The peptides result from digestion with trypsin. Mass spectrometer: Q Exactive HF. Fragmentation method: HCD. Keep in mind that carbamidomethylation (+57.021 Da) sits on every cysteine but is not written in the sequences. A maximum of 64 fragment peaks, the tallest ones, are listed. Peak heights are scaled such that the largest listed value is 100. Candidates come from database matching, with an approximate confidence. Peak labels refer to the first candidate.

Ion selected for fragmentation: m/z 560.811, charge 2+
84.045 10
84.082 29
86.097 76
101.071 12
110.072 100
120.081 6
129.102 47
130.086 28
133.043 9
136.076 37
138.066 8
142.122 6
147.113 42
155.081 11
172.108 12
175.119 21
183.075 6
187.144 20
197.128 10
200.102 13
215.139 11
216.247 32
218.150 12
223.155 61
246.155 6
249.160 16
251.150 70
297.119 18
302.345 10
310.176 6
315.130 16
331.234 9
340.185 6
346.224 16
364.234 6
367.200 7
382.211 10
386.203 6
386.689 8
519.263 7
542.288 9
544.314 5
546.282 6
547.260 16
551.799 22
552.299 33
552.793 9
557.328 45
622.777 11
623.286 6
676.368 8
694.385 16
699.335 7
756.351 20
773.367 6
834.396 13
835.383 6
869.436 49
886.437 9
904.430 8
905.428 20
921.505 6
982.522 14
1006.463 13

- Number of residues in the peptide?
  10 residues.

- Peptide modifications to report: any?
  Negative.

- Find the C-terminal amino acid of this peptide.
  Lysine, K.

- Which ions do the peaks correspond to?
  y1 +K 147.113, y2 +A 218.150, y3 +L 331.234, y5 +PE 557.328, y6 +H 694.385, y8 +NI 921.505, b2 +QA 200.102, y1-H2O 129.102, y1-NH3 130.086, y6-H2O 676.368, b2-NH3 183.075, b3-NH3 297.119, b5-H2O 546.282, b5-NH3 547.260, b7-NH3 773.367, b7-H2O++ 386.689, b8-NH3 886.437, a1 101.071, a2 172.108, parent-H2O++ 551.799, parent-NH3++ 552.299, int. PEL 340.185, immonium E-H2O 84.045, immonium K-NH3 84.082, immonium L/I 86.097, immonium H 110.072

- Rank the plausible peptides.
  QANIHPELAK 99%
Probably mixed in: HLLGSASSGYK, 2+, precursor 560.29. Ions: b2 251.150, y2 310.176, b3 364.234, y3 367.200, y8 756.351, y9 869.436, y10 982.522